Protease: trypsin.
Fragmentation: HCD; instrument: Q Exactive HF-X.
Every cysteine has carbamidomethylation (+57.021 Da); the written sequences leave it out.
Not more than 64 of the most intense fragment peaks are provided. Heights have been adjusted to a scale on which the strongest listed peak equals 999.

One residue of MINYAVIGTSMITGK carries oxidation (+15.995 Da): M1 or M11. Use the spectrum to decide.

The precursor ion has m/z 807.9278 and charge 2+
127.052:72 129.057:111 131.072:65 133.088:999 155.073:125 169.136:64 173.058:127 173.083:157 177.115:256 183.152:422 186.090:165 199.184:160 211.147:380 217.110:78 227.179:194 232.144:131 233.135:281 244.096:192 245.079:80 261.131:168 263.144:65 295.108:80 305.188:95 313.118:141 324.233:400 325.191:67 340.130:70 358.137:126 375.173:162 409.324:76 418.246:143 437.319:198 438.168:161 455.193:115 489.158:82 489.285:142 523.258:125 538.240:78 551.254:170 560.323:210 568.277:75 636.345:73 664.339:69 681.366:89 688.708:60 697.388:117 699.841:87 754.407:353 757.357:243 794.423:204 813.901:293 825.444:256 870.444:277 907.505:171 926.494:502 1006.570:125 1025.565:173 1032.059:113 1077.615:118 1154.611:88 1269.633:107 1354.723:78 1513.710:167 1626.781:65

The modification is located at M1, i.e. M[+15.9949]INYAVIGTSMITGK. Placement on M1 fits b2 at 261.131, y8 at 794.423 and y9 at 907.505; placement on M11 does not.

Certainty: 0.99
Fragment matches:
  233.14 a2
  261.13 b2
  305.19 y3
  375.17 b3
  538.24 b4
  636.35 y6
  794.42 y8
  907.51 y9
  1006.57 y10
  1077.62 y11
  1354.72 y13
Probable co-eluting peptide: GDANPILLIDEDEVTAGHAASVGR/3 at m/z 807.42, with b2 173.06, y2 232.14, b3 244.10, y4 418.25, b5 455.19, y5 489.29, y6 560.32, b6 568.28, b7 681.37, y7 697.39, y8 754.41, y9 825.44, y10 926.49, y11 1025.57, y12 1154.61, y13 1269.63, y15 1513.71